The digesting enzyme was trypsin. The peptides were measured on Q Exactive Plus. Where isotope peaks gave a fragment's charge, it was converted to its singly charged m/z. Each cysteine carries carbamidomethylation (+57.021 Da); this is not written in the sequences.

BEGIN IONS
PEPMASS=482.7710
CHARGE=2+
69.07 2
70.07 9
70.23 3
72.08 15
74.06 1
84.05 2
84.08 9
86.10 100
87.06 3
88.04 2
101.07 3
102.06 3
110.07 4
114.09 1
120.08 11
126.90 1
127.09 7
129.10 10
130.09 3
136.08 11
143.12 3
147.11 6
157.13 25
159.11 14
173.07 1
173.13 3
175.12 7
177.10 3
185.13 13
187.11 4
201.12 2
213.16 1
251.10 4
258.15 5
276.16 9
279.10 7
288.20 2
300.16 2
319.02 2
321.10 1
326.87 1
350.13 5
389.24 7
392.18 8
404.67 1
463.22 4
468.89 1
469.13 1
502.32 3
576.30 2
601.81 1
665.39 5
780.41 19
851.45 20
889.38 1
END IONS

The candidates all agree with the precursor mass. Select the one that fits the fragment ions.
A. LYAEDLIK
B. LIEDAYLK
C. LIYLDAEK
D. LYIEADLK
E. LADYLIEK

Option: E; peptide: LADYLIEK.

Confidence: firm, 99%
Annotated peaks: 84.05 -> immonium E-H2O, 84.08 -> immonium K-NH3, 86.10 -> immonium L/I, 88.04 -> immonium D, 102.06 -> immonium E, 129.10 -> y_1-H2O, 130.09 -> y_1-NH3, 136.08 -> immonium Y, 147.11 -> y_1, 157.13 -> a_2, 185.13 -> b_2, 251.10 -> DY-CO internal, 258.15 -> y_2-H2O, 276.16 -> y_2, 279.10 -> DY internal, 300.16 -> b_3, 350.13 -> ADY internal, 389.24 -> y_3, 392.18 -> DYL internal, 463.22 -> b_4, 502.32 -> y_4, 576.30 -> b_5, 665.39 -> y_5, 780.41 -> y_6, 851.45 -> y_7